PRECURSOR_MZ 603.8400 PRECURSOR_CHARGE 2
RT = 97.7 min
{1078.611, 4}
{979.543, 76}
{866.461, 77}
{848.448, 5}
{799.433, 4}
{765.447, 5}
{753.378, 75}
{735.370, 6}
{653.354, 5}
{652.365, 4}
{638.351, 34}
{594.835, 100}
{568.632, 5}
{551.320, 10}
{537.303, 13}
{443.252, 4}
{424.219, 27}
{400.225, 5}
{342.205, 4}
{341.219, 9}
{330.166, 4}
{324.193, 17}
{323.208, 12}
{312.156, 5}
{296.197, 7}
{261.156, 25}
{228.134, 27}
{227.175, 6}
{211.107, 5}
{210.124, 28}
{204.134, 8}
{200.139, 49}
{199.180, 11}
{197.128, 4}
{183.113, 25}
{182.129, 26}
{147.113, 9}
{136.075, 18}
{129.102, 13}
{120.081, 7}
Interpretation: QVILDTLYGGK
Conf.: very high
Mods: none | Elemental formula: C55H91N13O17 | Share of listed intensity explained: 89% | Protein: ABC transporter substrate-binding protein (WMQ36_13630, A0ABV1D6I9) | Taxon: Enterocloster hominis | Measured neutral mass: 1205.665 Da
What each peak is: 129.102 -> y1-H2O | 136.075 -> Imm-Y | 147.113 -> y1 | 199.180 -> internal IL-CO | 200.139 -> a2 | 204.134 -> y2 | 210.124 -> b2-H2O | 211.107 -> b2-NH3 | 227.175 -> internal IL | 228.134 -> b2 | 261.156 -> y3 | 312.156 -> internal LDT-H2O | 323.208 -> b3-H2O | 324.193 -> b3-NH3 | 330.166 -> internal LDT | 341.219 -> b3 | 424.219 -> y4 | 443.252 -> internal ILDT | 537.303 -> y5 | 551.320 -> b5-H2O | 594.835 -> parent-H2O++ | 638.351 -> y6 | 652.365 -> b6-H2O | 653.354 -> b6-NH3 | 735.370 -> y7-H2O | 753.378 -> y7 | 765.447 -> b7-H2O | 848.448 -> y8-H2O | 866.461 -> y8 | 979.543 -> y9 | 1078.611 -> y10

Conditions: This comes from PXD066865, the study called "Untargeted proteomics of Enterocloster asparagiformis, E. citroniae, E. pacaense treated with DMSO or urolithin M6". Recorded for this sample: material: cell lysate; treatment: vehicle (DMSO); time: 4 h. The protein sample was treated with trypsin for digestion. Run on Orbitrap Fusion.